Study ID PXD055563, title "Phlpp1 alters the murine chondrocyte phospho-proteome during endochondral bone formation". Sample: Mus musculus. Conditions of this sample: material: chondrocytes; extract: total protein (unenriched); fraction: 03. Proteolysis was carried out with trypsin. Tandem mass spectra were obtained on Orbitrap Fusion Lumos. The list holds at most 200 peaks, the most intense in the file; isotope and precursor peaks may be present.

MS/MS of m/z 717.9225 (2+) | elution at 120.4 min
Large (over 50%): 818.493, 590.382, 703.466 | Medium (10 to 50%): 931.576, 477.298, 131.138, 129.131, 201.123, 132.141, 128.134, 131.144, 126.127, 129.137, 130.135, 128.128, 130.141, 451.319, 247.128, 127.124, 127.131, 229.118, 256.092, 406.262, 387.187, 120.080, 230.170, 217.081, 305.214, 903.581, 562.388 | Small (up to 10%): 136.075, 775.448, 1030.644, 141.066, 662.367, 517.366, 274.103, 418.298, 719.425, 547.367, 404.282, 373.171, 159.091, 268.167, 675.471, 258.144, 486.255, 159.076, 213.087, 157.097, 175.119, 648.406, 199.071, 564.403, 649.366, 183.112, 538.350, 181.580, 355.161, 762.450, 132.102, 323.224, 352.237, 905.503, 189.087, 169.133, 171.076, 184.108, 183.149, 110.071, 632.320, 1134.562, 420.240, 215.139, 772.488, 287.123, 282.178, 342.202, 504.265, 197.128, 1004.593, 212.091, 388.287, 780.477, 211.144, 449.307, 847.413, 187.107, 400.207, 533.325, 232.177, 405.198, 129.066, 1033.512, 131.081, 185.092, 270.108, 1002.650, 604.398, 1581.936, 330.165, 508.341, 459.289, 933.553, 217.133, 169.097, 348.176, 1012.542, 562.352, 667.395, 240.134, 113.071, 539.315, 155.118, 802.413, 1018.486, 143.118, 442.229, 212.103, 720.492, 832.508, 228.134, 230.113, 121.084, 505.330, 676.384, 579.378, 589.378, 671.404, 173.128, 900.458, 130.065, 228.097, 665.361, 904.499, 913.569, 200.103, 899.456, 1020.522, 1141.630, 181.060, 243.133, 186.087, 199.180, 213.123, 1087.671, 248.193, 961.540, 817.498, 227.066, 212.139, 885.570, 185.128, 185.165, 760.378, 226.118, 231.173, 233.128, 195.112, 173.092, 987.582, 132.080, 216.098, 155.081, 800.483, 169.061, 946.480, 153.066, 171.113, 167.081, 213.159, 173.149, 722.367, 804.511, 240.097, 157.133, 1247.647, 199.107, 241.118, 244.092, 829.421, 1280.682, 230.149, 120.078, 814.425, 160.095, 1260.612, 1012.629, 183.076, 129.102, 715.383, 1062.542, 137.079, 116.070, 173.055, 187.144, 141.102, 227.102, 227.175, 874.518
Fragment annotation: 247.128 (y2), 348.176 (y3), 405.198 (y4), 504.265 (y5), 406.262 (b1), 477.298 (b2), 590.382 (b3), 703.466 (b4), 818.493 (b5), 931.576 (b6), 1030.644 (b7), 1087.671 (b8), 229.118 (y2-H2O), 330.165 (y3-H2O), 387.187 (y4-H2O), 486.255 (y5-H2O), 459.289 (b2-H2O), 800.483 (b5-H2O), 913.569 (b6-H2O), 1012.629 (b7-H2O), 449.307 (a2), 562.388 (a3), 675.471 (a4), 903.581 (a6), 1002.650 (a7), 129.102 (int(VG-CO)), 131.081 (int(GT-CO)), 141.066 (int(GT-H2O)), 157.097 (int(VG)), 157.133 (int(AL-CO)), 159.076 (int(GT)), 185.128 (int(AL)), 185.165 (int(LV-CO)), 189.087 (int(TD-CO)), 199.071 (int(TD-H2O)), 199.180 (int(LL-CO)), 213.159 (int(LV)), 217.081 (int(TD)), 227.175 (int(LL)), 240.134 (int(VGT-H2O)), 256.092 (int(GTD-H2O)), 258.144 (int(VGT)), 274.103 (int(GTD)), 342.202 (int(LLN(+0.98))), 373.171 (int(VGTD)), 305.214 (tag ion), 126.127 (tag reporter), 127.124 (tag reporter), 127.131 (tag reporter), 128.128 (tag reporter), 128.134 (tag reporter), 129.131 (tag reporter), 129.137 (tag reporter), 130.135 (tag reporter), 130.141 (tag reporter), 131.138 (tag reporter), 131.144 (tag reporter), 132.141 (tag reporter)
Proposed peptide: (+304.21)-TALLN(+0.98)LVGTDL (confident, 99%)
Chemical formula: C58[13C]7H112N12[15N]2O21
Calculated mass: 1433.8302 Da
Species: Mus musculus
Measured neutral mass: 1433.830 Da